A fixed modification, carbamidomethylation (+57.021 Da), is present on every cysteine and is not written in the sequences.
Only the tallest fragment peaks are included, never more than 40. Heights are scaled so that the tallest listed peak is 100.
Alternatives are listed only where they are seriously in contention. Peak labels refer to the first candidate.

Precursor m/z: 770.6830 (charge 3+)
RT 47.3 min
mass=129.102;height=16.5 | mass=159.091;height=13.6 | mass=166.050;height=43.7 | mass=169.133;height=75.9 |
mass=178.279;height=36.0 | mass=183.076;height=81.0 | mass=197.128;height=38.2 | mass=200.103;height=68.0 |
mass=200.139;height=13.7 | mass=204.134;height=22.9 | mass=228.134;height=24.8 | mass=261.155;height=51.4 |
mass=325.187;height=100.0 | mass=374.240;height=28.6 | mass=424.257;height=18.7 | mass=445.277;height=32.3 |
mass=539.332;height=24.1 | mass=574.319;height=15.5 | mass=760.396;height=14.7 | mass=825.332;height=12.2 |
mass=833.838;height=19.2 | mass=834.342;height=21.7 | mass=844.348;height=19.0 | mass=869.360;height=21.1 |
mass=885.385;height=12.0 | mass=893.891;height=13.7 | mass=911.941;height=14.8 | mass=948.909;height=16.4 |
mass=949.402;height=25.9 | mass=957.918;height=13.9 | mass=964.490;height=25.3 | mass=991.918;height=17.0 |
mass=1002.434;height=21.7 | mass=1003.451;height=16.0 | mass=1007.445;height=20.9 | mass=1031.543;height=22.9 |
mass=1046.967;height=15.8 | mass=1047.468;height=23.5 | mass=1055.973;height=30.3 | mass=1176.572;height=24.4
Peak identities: y1-H2O = 129.102, W immonium = 159.091, internal PV-CO = 169.133, b2-NH3 = 183.076, internal PV = 197.128, b2 = 200.103, internal VQ-CO = 200.139, y2 = 204.134, internal VQ = 228.134, y3 = 261.155, internal QPV = 325.187, y4 = 374.240, internal PVQV = 424.257, y5 = 445.277, y6 = 574.319, y7 = 760.396, y16^2 = 844.348, y18-H2O^2 = 948.909, y18-NH3^2 = 949.402, y18^2 = 957.918, y9 = 964.490, y19^2 = 1007.445, y20-H2O^2 = 1046.967, y20-NH3^2 = 1047.468, y20^2 = 1055.973
Interpretation: AQPVQVAEGSEPDGFWEALGGK + a calcium ion in place of two protons (+37.947 Da) (site open) [fairly high]
From protein: Gelsolin (GSN, P06396); Species: Homo sapiens; Observed mass: 2309.027 Da

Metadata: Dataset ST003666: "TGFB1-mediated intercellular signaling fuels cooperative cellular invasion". Sample origin: Homo sapiens. enzyme=trypsin. Fragment spectra were generated by HCD and measured on Thermo Orbitrap Fusion Lumos Tribrid.